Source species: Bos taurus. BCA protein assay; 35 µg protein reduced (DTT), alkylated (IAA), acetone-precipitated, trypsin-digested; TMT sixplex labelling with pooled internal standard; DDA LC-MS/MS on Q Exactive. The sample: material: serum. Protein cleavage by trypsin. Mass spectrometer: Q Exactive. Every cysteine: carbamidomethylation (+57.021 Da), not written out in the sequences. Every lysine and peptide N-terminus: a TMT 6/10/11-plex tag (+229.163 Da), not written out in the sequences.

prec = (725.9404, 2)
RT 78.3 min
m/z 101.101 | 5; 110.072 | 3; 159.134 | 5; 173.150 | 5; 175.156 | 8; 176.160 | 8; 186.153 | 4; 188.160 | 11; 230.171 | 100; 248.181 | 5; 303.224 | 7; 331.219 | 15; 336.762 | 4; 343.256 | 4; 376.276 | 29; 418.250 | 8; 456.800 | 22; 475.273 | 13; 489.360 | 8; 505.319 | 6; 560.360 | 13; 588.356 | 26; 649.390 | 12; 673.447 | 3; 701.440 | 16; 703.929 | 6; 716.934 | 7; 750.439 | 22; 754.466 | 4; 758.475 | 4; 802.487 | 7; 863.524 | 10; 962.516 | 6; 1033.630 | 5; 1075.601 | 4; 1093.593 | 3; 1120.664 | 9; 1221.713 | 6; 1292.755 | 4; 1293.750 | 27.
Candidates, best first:
* TSGLITCLK | confident
Chemical formula: C58[13C]8H117N13[15N]2O18S | Bond coverage: 8 of 8 | Organism: Bos taurus
Identified fragments:
m/z 101.101 | 5 "unassigned"; 110.072 | 3 "unassigned"; 159.134 | 5 "unassigned"; 173.150 | 5 "unassigned"; 175.156 | 8 "unassigned"; 176.160 | 8 "unassigned"; 186.153 | 4 "unassigned"; 188.160 | 11 "unassigned"; 230.171 | 100 "intact tag"; 248.181 | 5 "unassigned"; 303.224 | 7 "a1"; 331.219 | 15 "b1"; 336.762 | 4 "unassigned"; 343.256 | 4 "unassigned"; 376.276 | 29 "y1"; 418.250 | 8 "b2"; 456.800 | 22 "unassigned"; 475.273 | 13 "b3"; 489.360 | 8 "y2"; 505.319 | 6 "unassigned"; 560.360 | 13 "a4"; 588.356 | 26 "b4"; 649.390 | 12 "y3"; 673.447 | 3 "a5"; 701.440 | 16 "b5"; 703.929 | 6 "unassigned"; 716.934 | 7 "precursor-H2O²⁺"; 750.439 | 22 "y4"; 754.466 | 4 "unassigned"; 758.475 | 4 "unassigned"; 802.487 | 7 "b6"; 863.524 | 10 "y5"; 962.516 | 6 "b7"; 1033.630 | 5 "y7"; 1075.601 | 4 "b8"; 1093.593 | 3 "unassigned"; 1120.664 | 9 "y8"; 1221.713 | 6 "unassigned"; 1292.755 | 4 "unassigned"; 1293.750 | 27 "unassigned".